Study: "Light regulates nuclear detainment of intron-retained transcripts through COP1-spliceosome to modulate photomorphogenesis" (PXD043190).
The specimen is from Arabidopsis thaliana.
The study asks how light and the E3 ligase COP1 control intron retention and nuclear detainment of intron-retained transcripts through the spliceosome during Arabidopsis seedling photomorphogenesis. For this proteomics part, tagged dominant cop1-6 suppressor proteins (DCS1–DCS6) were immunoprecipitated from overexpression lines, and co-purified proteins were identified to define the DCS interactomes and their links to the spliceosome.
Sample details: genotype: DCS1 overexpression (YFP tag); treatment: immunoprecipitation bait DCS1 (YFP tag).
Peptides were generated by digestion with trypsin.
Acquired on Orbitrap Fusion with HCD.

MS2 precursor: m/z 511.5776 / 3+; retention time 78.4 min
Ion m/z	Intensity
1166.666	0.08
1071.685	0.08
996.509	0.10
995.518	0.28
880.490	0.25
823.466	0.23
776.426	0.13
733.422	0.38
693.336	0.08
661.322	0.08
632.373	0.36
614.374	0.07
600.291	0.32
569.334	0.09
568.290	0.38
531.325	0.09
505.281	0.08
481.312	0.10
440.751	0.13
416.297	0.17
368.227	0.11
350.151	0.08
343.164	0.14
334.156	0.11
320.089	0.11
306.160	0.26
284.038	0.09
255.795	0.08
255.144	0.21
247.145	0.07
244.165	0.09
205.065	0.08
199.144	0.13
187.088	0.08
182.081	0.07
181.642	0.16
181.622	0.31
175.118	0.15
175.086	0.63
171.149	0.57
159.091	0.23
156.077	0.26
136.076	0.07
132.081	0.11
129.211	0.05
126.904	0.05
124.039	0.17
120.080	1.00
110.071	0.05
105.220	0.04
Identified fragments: 175.118 -> y1 +R, 416.297 -> y3 +KL, 531.325 -> y4 +D, 632.373 -> y5 +T, 733.422 -> y6 +T, 880.490 -> y7 +F, 440.751 -> y7(2+), 995.518 -> y8 +D, 600.291 -> y10(2+) +GM[Oxidation], 693.336 -> y11(2+) +W, 334.156 -> b2 +FW, 568.290 -> y10-64(2+), 306.160 -> a2, 205.065 -> GM[Oxidation] internal, 120.080 -> imm. F, 159.091 -> imm. W
Candidate: FWGM[Oxidation]DFTTDKLR
Confidence: very high, 98%
Competing matches: none
PTMs: oxidation on M4
Precursor error: -1.3 ppm
Matched intensity: 47%
Cleavages seen: 9 of 11
Measured neutral mass: 1531.711 Da